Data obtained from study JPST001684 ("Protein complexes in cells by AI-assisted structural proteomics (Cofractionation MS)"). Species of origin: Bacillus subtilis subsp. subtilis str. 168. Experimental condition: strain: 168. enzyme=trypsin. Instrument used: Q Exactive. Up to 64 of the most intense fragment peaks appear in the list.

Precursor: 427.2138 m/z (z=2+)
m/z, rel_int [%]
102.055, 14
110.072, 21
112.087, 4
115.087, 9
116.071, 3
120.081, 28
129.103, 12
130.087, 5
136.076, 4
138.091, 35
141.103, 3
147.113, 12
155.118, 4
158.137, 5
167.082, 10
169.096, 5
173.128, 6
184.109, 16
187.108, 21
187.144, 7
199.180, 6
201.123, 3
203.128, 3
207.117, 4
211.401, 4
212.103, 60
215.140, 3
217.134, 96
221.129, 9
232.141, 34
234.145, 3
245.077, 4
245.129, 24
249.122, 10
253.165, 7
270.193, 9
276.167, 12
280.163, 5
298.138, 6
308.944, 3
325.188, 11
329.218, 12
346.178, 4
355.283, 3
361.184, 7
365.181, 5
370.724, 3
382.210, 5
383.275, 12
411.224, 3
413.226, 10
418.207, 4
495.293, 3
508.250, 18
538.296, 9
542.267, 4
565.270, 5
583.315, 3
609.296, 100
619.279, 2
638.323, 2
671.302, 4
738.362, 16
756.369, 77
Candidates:
* PFTFEGR (0.95)
Modifications: none
Precursor error: +0.1 ppm
Bonds covered: 5 of 6
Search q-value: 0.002
From protein: Cell division protein FtsZ (ftsZ, P17865)
Location: 135-141
Organism: Bacillus subtilis
Observed mass: 852.413 Da
Residues the ladder does not order: G6-R7
Explained peaks:
mz,ion
232.141,y2
361.184,y3
508.250,y4
609.296,y5
756.369,y6
245.129,b2
346.178,b3
738.362,y6-H2O
217.134,a2
418.207,p-H2O++
221.129,int(FT-CO)
249.122,int(FT)
102.055,imm E
112.087,imm R-NH3
120.081,imm F